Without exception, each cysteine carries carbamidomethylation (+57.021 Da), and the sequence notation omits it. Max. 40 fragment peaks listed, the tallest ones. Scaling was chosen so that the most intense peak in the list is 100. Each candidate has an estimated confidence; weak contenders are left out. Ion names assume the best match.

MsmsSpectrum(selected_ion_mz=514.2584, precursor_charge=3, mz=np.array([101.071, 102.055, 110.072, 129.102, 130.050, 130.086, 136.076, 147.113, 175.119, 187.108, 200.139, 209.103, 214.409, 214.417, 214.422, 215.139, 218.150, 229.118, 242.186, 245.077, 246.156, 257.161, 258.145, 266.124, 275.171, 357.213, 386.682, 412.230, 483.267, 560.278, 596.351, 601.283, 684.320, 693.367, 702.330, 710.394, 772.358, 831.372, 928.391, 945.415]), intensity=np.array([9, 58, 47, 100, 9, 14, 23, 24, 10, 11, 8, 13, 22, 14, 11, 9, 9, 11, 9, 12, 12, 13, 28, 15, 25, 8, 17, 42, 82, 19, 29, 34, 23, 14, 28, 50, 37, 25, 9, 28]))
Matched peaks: 101.071 -> immonium Q, 102.055 -> immonium E, 110.072 -> immonium H, 129.102 -> y(1)-18, 130.086 -> y(1)-17, 147.113 -> y(1), 209.103 -> int AH, 229.118 -> int LD, 242.186 -> b(2), 245.077 -> int DE, 257.161 -> y(2)-18, 258.145 -> y(2)-17, 266.124 -> int HQ, 275.171 -> y(2), 357.213 -> b(3), 412.230 -> y(3), 483.267 -> y(4), 596.351 -> y(5), 601.283 -> b(5), 684.320 -> b(6)-18, 693.367 -> y(6)-17, 702.330 -> b(6), 710.394 -> y(6), 831.372 -> b(7), 928.391 -> b(8)-17, 945.415 -> b(8)
Peptide matches:
#1 KLDEDTENLAHQK, very strong
Modifications: none
Formula: C64H105N19O25
Precursor mass error: +0.3 ppm
Explained intensity: 78%
Stretches of unproven order: K1-L2, E4-D5

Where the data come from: This one is from Nicotiana benthamiana. Experimental condition: material: leaf; extract: streptavidin-enriched biotinylated proteins; treatment: biotin labelling; method: Q Exactive HF, top7; pooled peak list. The protease here was trypsin. The software merged each recognised isotope cluster into one peak at charge 1.